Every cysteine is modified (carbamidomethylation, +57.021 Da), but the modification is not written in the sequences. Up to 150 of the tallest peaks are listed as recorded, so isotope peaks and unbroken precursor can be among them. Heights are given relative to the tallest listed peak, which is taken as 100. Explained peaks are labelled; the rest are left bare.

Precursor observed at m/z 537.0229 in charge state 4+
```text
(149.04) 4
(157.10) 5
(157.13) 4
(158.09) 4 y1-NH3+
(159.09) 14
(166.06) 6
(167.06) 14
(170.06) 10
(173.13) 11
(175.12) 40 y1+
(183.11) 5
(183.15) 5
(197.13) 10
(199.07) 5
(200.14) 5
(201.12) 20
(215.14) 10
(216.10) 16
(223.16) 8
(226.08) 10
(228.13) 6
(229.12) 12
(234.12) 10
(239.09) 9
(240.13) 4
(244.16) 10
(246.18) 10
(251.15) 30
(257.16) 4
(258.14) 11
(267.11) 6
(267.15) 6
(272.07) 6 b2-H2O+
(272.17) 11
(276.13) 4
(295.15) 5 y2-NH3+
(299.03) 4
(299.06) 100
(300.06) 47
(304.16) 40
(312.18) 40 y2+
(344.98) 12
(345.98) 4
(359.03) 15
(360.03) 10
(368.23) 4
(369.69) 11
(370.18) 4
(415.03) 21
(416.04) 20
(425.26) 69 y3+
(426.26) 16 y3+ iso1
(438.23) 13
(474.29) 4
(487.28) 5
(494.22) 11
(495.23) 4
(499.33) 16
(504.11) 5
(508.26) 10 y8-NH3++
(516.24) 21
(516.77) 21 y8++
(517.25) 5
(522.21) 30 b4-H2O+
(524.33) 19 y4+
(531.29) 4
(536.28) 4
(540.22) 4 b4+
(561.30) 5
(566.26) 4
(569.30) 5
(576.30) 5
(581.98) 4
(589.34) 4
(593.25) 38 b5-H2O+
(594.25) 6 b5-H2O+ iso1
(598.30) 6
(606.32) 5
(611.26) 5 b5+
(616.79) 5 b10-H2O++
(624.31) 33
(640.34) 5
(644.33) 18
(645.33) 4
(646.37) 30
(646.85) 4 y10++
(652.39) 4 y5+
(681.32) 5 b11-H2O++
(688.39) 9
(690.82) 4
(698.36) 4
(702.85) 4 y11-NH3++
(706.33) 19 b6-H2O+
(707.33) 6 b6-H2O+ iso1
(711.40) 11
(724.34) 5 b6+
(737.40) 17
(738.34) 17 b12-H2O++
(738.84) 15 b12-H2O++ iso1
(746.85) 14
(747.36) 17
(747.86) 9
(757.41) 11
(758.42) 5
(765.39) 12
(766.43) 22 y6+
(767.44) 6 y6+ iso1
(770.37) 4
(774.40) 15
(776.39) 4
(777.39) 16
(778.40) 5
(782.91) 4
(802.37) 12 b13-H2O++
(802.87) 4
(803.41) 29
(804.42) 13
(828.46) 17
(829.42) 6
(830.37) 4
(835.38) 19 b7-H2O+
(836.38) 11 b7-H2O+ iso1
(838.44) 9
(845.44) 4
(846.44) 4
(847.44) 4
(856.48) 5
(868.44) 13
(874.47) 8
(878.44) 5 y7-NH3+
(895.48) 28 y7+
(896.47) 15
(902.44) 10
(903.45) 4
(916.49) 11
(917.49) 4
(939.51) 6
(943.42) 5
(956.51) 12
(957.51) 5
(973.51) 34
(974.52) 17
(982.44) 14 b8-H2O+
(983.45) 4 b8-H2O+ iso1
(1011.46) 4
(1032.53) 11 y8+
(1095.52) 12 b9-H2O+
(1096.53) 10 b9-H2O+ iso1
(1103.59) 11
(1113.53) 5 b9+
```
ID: ECLHALEFLHENQVIHR (99%)
Modified residues: only the fixed ones | Formula: C94H145N29O27S | Theoretical neutral mass: 2144.0585 Da | Precursor error: +1.8 ppm | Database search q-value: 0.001 | Organism: Mytilus edulis | Precursor neutral mass: 2144.062 Da | Order not fixed by the main ion series: E1-H4, F8-L9

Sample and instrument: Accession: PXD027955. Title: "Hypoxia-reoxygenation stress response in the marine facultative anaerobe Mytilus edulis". Taxonomy: Mytilus edulis. The sample: material: digestive gland mitochondria; extract: phosphoprotein enrichment; treatment: hypoxia-reoxygenation (10 min anoxia, 15 min reoxygenation). Enzymatic digestion was performed using trypsin. The mass spectrometer used for acquisition was Q Exactive.